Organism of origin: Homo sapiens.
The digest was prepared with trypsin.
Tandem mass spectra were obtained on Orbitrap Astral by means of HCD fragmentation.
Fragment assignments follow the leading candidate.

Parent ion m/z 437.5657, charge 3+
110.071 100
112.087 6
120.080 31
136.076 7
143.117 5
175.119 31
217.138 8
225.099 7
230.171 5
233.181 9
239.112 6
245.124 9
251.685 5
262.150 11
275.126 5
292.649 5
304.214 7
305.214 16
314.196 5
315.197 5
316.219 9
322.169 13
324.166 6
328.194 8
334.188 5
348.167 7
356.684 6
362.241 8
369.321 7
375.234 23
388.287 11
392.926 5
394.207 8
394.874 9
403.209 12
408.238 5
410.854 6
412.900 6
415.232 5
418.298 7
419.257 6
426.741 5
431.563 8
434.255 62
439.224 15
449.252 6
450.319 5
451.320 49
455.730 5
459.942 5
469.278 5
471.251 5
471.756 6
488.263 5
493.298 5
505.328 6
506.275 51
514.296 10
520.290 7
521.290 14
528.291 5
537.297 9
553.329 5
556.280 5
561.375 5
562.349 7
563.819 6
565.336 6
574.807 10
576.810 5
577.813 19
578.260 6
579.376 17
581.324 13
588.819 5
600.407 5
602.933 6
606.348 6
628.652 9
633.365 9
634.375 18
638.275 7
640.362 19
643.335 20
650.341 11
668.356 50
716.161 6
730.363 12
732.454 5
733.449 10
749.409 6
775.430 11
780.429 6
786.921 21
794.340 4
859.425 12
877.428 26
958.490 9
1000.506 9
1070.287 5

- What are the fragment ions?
  175.119 → y1 +R
262.150 → y2 +S
375.234 → y3 +L
506.275 → y4 +M
643.335 → y5 +H
322.169 → y5^2
730.363 → y6 +S
877.428 → y7 +F
439.224 → y7^2
434.255 → b1 +[+304.2071]-E
581.324 → b2 +F
668.356 → b3 +S
403.209 → b4^2 +H
245.124 → y2-NH3
488.263 → y4-H2O
356.684 → y6-H2O^2
859.425 → y7-H2O
650.341 → b3-H2O
394.207 → b4-H2O^2
553.329 → a2
640.362 → a3
431.563 → p-H2O^3
225.099 → int(SH)
110.071 → Imm-H
112.087 → Imm-R-NH3
120.080 → Imm-F
305.214 → cleaved tag

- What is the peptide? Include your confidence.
  [+304.2071]-EFSHMLSR
Confidence in the match: firm, 99%